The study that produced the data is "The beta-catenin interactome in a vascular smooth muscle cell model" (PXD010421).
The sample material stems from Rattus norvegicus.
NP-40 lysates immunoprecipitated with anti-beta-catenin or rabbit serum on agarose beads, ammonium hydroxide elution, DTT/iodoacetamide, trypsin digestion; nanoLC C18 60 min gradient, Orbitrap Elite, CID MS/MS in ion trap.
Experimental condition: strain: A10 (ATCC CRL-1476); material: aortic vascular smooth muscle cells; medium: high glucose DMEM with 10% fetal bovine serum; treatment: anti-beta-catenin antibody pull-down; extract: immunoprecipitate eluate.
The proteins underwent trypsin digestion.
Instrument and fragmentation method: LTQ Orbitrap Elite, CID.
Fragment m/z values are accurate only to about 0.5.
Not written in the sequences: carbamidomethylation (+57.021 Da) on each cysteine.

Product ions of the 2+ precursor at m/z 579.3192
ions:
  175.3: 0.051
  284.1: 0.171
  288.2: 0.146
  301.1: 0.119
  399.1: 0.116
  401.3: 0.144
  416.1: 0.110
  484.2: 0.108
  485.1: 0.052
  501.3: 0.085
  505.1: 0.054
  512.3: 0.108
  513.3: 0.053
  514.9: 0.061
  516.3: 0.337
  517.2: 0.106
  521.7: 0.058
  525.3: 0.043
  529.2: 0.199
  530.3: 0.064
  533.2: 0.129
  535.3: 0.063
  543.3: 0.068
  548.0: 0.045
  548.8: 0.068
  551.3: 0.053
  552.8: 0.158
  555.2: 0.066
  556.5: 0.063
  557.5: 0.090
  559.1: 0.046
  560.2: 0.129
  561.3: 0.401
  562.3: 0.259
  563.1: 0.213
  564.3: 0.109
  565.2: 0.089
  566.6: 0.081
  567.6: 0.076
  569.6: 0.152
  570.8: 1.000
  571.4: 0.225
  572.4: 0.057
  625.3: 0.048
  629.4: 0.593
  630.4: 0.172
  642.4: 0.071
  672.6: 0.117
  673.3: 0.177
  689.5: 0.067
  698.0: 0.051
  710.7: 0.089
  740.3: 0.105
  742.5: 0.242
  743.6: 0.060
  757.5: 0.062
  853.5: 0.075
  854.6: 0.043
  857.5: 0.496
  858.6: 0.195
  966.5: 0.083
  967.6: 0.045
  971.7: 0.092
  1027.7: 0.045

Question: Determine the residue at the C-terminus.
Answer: Arginine [R].

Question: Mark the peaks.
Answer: 570.8 = precursor-H2O²⁺; 629.4 = y5; 857.5 = y7; 516.3 = y4; 742.5 = y6; 529.2 = b4; 858.6 = y7 isotope; 630.4 = y5 isotope; 284.1 = b2-NH3; 288.2 = y2; 401.3 = y3; 301.1 = b2; 399.1 = b3-NH3; 416.1 = b3; 512.3 = b4-NH3; 517.2 = y4 isotope; 740.3 = b6-NH3; 971.7 = y8; 501.3 = a4; 966.5 = b8-NH3; 853.5 = b7-NH3; 642.4 = b5; 530.3 = b4 isotope; 757.5 = b6; 743.6 = y6 isotope; 175.3 = y1; 625.3 = b5-NH3; 967.6 = b8-NH3 isotope; 854.6 = b7-NH3 isotope

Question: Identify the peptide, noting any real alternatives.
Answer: WNDILDLLR 99%

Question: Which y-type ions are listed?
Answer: y1, y2, y3, y4, y5, y6, y7 and y8.

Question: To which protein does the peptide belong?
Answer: Small ribosomal subunit protein mS39 (Ptcd3, A0A8I6ANU2), residues 336 to 344 (not unique: other genes encoding it, 1).